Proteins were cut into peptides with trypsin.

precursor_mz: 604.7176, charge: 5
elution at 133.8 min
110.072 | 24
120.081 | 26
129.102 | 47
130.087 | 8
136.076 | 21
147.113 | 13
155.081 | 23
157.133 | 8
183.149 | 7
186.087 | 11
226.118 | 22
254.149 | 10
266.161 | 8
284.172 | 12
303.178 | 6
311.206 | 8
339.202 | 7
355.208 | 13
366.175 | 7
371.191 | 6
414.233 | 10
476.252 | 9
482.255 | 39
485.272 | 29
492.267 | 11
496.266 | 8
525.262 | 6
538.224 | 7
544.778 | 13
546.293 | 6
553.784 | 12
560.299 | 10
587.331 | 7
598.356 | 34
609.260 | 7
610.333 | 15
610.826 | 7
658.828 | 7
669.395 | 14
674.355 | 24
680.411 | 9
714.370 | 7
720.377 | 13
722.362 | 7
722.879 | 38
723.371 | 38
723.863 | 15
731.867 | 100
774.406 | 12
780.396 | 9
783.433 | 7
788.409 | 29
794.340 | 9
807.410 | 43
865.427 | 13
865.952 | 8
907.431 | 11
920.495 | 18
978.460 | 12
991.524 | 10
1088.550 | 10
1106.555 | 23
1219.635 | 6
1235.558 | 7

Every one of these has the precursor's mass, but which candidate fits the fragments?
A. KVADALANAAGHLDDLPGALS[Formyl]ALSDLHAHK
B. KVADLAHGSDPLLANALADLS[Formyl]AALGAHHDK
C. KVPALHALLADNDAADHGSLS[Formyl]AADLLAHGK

Candidate A: KVADALANAAGHLDDLPGALS[Formyl]ALSDLHAHK. How many b and y ions match? 24 for A, 5 for B and 1 for C.

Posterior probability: 90%
What each peak is:
ion	m/z
y1	147.113
y2	284.172
y3	355.208
y4	492.267
y5^2	303.178
y6	720.377
y7	807.410
y8	920.495
y9	991.524
y9^2	496.266
y10	1106.555
y10^2	553.784
y11	1219.635
y14^2	722.879
y14^3	482.255
b4	414.233
b5	485.272
b6	598.356
b7	669.395
b8	783.433
b12^2	560.299
b14^2	674.355
b15^2	731.867
b16^2	788.409
y1-18	129.102
y1-17	130.087
y2-18	266.161
y10-18	1088.550
y10-18^2	544.778
y14-17^2	714.370
internal PG	155.081
internal AN	186.087
internal PGA	226.118
internal LPGA	339.202
internal HLD	366.175
internal ADAL	371.191
internal PGALS[Formyl]A	525.262
immonium H	110.072